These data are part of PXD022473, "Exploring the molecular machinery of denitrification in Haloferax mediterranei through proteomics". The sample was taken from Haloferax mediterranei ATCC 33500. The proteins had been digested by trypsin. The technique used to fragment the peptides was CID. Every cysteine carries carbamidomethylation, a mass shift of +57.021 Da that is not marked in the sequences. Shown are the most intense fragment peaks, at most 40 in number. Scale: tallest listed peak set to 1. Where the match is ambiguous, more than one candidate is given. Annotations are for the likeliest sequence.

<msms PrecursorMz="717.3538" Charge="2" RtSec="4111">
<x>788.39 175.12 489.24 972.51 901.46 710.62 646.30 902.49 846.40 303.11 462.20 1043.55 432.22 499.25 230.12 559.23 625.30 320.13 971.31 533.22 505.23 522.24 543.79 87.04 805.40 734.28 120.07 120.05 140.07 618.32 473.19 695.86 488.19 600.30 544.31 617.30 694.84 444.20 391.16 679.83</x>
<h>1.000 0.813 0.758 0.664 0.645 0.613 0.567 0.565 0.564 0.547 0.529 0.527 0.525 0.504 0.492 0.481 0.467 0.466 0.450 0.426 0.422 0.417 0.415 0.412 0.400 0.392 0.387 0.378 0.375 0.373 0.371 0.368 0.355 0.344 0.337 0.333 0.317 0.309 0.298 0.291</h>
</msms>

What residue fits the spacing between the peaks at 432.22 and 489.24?
Taking the difference yields 57.02, in agreement with glycine (G), residue mass 57.02.

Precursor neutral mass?
(m/z − 1.00728) × 2 = 1432.693 Da.

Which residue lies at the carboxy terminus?
Arginine (R).

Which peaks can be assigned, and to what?
175.12 y1+ +R; 432.22 y4+ +AAD; 489.24 y5+ +G; 788.39 y8+ +AEV; 901.46 y9+ +L; 972.51 y10+ +A; 1043.55 y11+ +A; 320.13 b3+ +GFD; 391.16 b4+ +A; 462.20 b5+ +A; 846.40 b9+; 679.83 y14-H2O++

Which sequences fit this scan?
GFDAAALAEVGAADR (very high)